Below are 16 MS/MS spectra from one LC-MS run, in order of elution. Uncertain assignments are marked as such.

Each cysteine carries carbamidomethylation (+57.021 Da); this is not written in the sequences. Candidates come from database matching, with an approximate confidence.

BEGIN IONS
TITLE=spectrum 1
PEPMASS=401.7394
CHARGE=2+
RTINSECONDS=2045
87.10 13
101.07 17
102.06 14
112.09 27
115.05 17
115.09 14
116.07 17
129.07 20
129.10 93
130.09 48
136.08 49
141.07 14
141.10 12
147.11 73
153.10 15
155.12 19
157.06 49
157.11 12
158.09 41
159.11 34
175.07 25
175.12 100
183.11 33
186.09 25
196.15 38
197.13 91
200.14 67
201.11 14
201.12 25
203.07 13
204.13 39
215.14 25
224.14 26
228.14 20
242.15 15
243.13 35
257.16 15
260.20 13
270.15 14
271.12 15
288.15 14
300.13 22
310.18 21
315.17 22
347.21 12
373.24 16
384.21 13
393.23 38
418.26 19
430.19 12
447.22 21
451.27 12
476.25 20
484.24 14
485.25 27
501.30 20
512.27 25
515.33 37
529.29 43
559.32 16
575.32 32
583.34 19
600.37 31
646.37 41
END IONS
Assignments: -
Assignment: unknown

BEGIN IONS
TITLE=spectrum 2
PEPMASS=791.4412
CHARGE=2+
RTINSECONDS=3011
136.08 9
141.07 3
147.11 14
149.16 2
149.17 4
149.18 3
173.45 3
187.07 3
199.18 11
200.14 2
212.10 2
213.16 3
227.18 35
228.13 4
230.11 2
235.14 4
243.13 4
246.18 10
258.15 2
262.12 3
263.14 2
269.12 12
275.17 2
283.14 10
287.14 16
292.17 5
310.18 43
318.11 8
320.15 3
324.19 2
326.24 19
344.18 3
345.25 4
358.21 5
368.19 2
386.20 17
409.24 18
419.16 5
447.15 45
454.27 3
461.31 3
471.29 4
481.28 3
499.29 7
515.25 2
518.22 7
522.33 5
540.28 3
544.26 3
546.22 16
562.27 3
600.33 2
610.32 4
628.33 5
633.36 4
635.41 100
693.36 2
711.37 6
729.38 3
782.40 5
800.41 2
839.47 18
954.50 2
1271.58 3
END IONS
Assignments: -
Assignment: no peptide assigned

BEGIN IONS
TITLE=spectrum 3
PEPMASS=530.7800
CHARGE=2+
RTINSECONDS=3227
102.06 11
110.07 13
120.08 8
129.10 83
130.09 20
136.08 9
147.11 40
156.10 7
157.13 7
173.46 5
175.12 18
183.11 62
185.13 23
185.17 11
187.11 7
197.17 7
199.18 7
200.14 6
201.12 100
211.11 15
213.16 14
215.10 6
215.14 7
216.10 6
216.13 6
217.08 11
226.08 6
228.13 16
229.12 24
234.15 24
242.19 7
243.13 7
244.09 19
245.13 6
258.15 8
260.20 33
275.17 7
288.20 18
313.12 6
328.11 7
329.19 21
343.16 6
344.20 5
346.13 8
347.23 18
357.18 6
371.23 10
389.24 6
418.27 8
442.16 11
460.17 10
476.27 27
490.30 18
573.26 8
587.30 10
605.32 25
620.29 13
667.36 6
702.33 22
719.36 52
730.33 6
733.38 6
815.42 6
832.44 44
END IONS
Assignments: a1 (102.06), y1-H2O (129.10), y1-NH3 (130.09), y1 (147.11), int VL-CO (185.17), int LN-CO (200.14), a2 (201.12), b2-H2O (211.11), int VL (213.16), int EL-CO (215.14), int NE-CO (216.10), int ES (217.08), int NE-H2O (226.08), int LN (228.13), b2 (229.12), y2-H2O (242.19), int EL (243.13), int NE (244.09), y2 (260.20), int ESE-H2O (328.11), int ESE (346.13), int LNE (357.18), y3-H2O (371.23), y3 (389.24), int NESE (460.17), y4 (476.27), y5-H2O (587.30), y5 (605.32), y6-NH3 (702.33), y6 (719.36), y7-NH3 (815.42), y7 (832.44)
Assignment: EVLNESELK
Match confidence: 0.90
Modifications: none
Precursor error: +0.6 ppm
Explained intensity: 64%
Stretches of unproven order: E1-V2

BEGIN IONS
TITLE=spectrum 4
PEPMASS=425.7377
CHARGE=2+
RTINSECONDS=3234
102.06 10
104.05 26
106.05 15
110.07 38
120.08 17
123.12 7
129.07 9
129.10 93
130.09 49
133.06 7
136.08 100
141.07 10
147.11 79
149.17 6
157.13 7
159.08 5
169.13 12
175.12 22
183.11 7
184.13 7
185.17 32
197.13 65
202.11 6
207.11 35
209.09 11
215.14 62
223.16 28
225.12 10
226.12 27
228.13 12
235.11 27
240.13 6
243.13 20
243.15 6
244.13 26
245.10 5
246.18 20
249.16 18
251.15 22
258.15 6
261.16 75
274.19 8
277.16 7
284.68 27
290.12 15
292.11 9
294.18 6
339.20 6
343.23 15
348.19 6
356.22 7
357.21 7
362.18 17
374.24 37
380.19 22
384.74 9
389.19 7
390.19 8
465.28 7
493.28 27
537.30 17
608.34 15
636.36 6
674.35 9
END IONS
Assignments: a1 (102.06), y1-H2O (129.10), y1-NH3 (130.09), imm Y (136.08), y1 (147.11), a2 (215.14), b2-H2O (225.12), b2 (243.13), y2-H2O (243.15), y2-NH3 (244.13), y2 (261.16), int LAY (348.19), y3-NH3 (357.21), y3 (374.24), y4 (537.30), y5 (608.34)
Assignment: ELAYLNK
Match confidence: 0.85
Lower-ranked matches: something unlisted (prob. 0.15)
Modifications: none
Precursor error: +1.4 ppm
Explained intensity: 46%
Stretches of unproven order: E1-L2

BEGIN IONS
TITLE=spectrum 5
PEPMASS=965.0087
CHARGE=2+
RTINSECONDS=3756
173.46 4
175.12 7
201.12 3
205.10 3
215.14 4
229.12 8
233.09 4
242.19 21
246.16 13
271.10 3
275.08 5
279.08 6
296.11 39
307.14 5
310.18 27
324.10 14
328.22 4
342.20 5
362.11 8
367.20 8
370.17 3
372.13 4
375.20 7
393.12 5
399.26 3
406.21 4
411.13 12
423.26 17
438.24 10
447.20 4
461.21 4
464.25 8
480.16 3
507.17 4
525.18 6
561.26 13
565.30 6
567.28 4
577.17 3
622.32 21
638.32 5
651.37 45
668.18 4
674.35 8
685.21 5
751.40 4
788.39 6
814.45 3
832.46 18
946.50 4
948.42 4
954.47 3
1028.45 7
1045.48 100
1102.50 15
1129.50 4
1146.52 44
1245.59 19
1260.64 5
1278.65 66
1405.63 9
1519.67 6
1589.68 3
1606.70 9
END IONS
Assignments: -
Assignment: unknown
Several fragments fit a peptide of similar m/z: CYSNCVTPCNLGEEAR (2+), giving y1 (175.12), y2 (246.16), b2 (324.10), y3 (375.20), b3 (411.13), b4 (525.18), y5 (561.26), y6 (674.35), b5 (685.21), y7 (788.39), y8 (948.42), y9 (1045.48), y10 (1146.52), y11 (1245.59), y12 (1405.63), y13 (1519.67), y14 (1606.70)

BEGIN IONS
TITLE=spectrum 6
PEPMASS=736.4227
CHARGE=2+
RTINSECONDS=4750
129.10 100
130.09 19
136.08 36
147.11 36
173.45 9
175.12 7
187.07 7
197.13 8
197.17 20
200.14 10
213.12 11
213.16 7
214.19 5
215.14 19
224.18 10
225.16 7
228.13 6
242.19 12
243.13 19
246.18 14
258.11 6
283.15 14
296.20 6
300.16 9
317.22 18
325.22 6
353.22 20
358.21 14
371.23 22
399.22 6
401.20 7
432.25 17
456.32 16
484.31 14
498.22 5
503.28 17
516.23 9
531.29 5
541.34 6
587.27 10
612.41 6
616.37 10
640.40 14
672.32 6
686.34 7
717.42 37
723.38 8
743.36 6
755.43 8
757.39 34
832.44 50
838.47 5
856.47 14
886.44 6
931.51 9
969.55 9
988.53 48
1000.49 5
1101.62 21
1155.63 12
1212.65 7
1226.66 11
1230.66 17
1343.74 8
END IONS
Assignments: y1-H2O (129.10), y1-NH3 (130.09), y1 (147.11), a3 (242.19), a4 (371.23), b4 (399.22), y4 (503.28), a6 (612.41), b6 (640.40), y7 (832.44), b11 (1212.65)
Assignment: GLVEKIELSENLK
Match confidence: 0.70
Lower-ranked matches: GLVEKIESLENLK (prob. 0.05); KIIESDSDVKLPK (prob. 0.05); something unlisted (prob. 0.20)

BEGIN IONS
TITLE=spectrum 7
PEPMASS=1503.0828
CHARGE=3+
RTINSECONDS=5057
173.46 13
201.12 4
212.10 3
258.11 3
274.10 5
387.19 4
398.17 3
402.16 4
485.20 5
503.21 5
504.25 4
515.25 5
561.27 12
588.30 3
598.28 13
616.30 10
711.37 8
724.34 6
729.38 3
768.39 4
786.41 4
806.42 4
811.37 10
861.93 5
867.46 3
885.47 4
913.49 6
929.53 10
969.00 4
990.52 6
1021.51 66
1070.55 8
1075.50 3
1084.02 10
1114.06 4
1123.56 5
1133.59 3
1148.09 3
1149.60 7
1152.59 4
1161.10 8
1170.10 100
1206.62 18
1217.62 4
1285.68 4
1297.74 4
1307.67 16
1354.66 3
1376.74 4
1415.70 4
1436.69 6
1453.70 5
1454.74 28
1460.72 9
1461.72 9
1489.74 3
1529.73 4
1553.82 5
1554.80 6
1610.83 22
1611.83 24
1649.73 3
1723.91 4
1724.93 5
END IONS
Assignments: -
Assignment: none found

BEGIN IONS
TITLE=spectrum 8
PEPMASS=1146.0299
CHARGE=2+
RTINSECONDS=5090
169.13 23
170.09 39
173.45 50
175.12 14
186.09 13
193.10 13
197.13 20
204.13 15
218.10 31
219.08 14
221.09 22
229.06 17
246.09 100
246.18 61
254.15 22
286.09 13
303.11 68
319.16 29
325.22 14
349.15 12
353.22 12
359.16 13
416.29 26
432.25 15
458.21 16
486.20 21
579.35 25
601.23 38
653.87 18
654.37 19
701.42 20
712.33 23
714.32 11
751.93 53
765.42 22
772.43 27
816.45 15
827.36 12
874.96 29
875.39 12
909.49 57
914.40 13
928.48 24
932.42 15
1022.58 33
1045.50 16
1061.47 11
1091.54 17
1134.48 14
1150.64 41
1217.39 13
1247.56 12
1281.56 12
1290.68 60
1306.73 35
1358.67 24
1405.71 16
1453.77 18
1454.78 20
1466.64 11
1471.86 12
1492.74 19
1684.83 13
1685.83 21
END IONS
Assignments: y2 (246.18), y4 (416.29), y5 (579.35), y7 (765.42), y8 (928.48), y9 (1091.54)
Assignment: NM(ox)GYGQFSNGKYYGEYGIVK
Match confidence: 0.80
Lower-ranked matches: something unlisted (prob. 0.20)

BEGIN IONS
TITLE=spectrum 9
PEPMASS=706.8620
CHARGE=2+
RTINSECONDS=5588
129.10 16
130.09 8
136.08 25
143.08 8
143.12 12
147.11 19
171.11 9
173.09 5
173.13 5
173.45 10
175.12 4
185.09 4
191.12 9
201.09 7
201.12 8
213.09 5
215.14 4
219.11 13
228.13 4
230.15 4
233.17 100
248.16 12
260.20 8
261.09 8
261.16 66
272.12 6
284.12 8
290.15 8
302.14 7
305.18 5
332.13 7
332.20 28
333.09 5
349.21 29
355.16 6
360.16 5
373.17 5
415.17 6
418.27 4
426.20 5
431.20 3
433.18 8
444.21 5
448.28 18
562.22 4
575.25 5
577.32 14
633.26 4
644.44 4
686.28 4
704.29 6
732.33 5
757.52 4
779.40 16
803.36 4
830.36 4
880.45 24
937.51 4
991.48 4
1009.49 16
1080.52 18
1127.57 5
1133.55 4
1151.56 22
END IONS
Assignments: -
Assignment: no peptide assigned
Several fragments fit a peptide of similar m/z: LFAAETAMEVTTK (2+), giving y1 (147.11), y2 (248.16), b2 (261.16), b3 (332.20), y3 (349.21), y4 (448.28), y5 (577.32), y7 (779.40), y8 (880.45), y9 (1009.49), y10 (1080.52), y11 (1151.56)

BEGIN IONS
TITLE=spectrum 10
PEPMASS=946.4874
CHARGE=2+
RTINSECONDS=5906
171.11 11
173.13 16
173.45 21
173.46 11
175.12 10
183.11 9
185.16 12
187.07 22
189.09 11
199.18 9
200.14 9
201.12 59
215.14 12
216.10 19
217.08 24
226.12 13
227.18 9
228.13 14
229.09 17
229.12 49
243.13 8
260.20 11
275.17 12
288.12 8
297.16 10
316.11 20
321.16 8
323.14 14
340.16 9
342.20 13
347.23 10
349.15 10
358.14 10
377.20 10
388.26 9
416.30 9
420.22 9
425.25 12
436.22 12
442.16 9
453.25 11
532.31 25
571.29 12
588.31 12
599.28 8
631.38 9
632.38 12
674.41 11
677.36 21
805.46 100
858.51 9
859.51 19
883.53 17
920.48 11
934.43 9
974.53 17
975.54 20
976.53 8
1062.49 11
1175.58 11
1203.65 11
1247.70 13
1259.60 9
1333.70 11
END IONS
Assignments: b2 (229.09), b3 (358.14), y3 (416.30), b4-NH3 (442.16), y6 (805.46), y7 (920.48), y10 (1247.70)
Assignment: NNETWTLLDPYEIRK
Match confidence: 0.75
Lower-ranked matches: something unlisted (prob. 0.25)

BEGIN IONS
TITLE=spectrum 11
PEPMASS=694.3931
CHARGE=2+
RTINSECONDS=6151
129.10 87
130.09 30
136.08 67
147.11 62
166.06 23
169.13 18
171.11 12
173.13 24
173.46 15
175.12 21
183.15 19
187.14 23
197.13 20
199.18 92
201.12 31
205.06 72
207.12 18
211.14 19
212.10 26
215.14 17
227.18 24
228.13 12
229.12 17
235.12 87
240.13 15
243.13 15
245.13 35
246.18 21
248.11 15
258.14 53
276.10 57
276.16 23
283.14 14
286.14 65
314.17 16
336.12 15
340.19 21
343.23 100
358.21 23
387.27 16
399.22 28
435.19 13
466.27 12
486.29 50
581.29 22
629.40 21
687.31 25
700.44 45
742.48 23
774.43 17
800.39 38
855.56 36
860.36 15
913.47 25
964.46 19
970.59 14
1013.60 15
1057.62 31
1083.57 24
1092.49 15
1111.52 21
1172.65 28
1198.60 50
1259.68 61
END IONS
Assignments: y1 (175.12), y3 (387.27), y5 (629.40), y6 (742.48), y7 (855.56), y8 (970.59), y9 (1057.62), y10 (1172.65), y11 (1259.68)
Assignment: KSDSDLILELVR
Match confidence: 0.90
Modifications: none
Precursor error: -0.1 ppm
Explained intensity: 13%
Stretches of unproven order: L8-E9, L10-V11
Likely also present: LLDGLILSGGRDVDPHFYGEEPLEK (4+), giving y1 (147.11), b2 (227.18), y2 (276.16), b4 (399.22), y4 (486.29), y8 (964.46), y9 (1111.52)

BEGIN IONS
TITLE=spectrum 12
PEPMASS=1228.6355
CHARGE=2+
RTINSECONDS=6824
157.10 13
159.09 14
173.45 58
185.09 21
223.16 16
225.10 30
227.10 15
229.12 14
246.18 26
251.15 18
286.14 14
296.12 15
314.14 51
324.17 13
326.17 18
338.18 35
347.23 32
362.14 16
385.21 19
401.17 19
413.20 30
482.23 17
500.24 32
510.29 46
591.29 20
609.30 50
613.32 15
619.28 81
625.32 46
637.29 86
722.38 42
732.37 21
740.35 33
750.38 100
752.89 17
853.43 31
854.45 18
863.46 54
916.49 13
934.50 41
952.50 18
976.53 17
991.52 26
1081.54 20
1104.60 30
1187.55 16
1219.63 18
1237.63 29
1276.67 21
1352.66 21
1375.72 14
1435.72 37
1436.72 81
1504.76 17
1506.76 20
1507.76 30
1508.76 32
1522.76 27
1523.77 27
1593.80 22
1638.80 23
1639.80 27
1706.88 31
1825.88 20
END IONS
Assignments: -
Assignment: unassigned

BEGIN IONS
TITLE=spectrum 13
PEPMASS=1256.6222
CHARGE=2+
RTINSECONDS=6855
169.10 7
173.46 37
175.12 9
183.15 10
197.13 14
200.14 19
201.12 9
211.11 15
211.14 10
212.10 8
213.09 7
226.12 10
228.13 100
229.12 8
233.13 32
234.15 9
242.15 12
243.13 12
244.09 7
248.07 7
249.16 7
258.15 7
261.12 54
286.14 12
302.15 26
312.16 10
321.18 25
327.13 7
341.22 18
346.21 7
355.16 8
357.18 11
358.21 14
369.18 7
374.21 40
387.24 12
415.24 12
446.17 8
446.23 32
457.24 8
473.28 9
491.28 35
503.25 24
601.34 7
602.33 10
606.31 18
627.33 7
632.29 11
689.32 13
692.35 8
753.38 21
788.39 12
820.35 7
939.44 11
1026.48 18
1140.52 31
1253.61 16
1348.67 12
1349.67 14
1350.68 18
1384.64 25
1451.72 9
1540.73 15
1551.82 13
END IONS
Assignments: -
Assignment: no confident match

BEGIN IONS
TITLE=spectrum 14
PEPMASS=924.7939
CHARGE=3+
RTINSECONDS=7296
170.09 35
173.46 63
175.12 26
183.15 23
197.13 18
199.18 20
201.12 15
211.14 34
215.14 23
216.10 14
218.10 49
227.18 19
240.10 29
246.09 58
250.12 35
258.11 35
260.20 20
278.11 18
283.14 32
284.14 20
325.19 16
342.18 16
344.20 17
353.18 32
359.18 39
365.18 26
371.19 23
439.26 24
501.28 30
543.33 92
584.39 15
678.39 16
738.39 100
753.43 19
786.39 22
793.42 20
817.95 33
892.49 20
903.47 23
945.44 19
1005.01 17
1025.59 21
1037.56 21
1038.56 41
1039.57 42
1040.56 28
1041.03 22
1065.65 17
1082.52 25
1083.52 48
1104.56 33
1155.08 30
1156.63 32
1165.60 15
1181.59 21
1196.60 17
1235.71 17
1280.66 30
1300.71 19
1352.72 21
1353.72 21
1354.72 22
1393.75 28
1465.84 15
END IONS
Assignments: y1 (175.12), a2 (199.18), b2 (227.18), y5 (678.39), y6 (793.42), y7 (892.49), y9 (1165.60), b11-CH4SO (1300.71)
Assignment: ILTGKM(ox)HKFYEENCLVDQIYVR
Match confidence: 0.75
Lower-ranked matches: something unlisted (prob. 0.25)

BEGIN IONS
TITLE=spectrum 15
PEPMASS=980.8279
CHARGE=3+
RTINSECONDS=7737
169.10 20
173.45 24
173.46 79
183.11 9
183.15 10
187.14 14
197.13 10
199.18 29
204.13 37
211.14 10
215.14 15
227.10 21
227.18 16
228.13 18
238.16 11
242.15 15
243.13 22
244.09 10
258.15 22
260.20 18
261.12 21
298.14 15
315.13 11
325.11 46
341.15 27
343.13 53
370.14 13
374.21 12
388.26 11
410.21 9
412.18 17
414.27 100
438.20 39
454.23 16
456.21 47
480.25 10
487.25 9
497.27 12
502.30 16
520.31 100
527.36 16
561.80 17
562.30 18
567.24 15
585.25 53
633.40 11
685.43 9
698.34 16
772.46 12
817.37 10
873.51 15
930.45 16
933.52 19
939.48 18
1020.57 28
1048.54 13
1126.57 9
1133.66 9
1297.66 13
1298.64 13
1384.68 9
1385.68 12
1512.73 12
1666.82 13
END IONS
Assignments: -
Assignment: none found

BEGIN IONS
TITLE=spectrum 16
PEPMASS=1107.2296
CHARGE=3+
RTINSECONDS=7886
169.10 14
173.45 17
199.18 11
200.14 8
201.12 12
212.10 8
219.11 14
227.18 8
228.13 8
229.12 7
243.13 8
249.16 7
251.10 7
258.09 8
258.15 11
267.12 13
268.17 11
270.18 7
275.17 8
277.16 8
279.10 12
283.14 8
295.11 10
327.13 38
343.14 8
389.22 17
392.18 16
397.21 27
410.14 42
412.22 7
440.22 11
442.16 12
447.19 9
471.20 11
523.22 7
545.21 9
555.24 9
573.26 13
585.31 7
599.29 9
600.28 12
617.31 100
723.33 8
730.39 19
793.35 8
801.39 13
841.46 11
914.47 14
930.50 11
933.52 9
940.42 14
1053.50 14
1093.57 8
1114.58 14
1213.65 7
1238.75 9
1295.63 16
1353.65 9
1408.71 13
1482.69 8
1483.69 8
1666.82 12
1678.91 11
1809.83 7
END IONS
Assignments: -
Assignment: no confident match

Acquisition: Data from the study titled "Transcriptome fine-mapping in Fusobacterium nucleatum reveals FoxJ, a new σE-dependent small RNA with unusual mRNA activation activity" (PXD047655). The biological material was derived from Fusobacterium nucleatum subsp. nucleatum ATCC 23726. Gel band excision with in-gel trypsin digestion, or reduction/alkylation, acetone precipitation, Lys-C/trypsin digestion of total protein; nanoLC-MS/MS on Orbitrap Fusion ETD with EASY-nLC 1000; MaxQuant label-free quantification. Experimental condition: strain: ATCC 23726; material: cells; genome: NZ_CP028109.1. The peptides result from digestion with trypsin. Acquisition: HCD on Orbitrap Fusion.